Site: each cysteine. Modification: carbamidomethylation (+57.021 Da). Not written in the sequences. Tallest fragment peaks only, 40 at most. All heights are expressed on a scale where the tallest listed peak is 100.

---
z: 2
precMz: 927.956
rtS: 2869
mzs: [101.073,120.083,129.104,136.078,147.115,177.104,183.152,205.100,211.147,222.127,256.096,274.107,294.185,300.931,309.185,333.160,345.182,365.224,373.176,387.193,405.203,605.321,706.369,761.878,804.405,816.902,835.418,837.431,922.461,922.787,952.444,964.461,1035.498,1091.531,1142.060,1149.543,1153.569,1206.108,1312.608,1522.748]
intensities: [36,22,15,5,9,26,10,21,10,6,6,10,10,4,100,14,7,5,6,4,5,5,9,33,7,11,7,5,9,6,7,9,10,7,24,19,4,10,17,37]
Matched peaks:
y1+ +K: 147.115
y3+ +EE: 405.203
y5+ +SI: 605.321
y7+ +ET: 835.418
y8+ +E: 964.461
y9+ +A: 1035.498
y11+ +YN: 1312.608
y13+ +PL: 1522.748
y13++: 761.878
b2+ +GF: 205.100
b3+ +Q: 333.160
b6+ +PLY: 706.369
b10+: 1149.543
y1-H2O+: 129.104
y3-H2O+: 387.193
y14-H2O++: 816.902
a2+: 177.104
int(PL-CO): 183.152
int(PL): 211.147
immonium Q: 101.073
immonium F: 120.083
immonium Y: 136.078
Peptide: GFQPLYNAEETSIEEK
Confidence: 0.99
Backbone bonds with an ion: 11 of 15
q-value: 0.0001
Protein: Formate--tetrahydrofolate ligase (fhs, A0AAW8RBG7)
Protein positions: 434-449
Precursor neutral mass: 1853.897 Da
Residues the ladder does not order: G1-F2, P4-L5, S12-I13

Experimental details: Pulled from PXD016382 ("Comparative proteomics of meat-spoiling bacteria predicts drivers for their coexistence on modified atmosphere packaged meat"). Cells lysed in 8 M urea by bead beating, reduced (DTT), alkylated (chloroacetamide), trypsin digested, desalted; nanoLC C18 50 min gradient on Q Exactive HF-X, DDA, HCD, positive mode, label-free quantification. Recorded for this sample: material: bacterial cells; medium: meat simulation medium; time: exponential growth phase. Protease for the digest: trypsin. Instrument used: Q Exactive HF-X. Fragmentation used: HCD.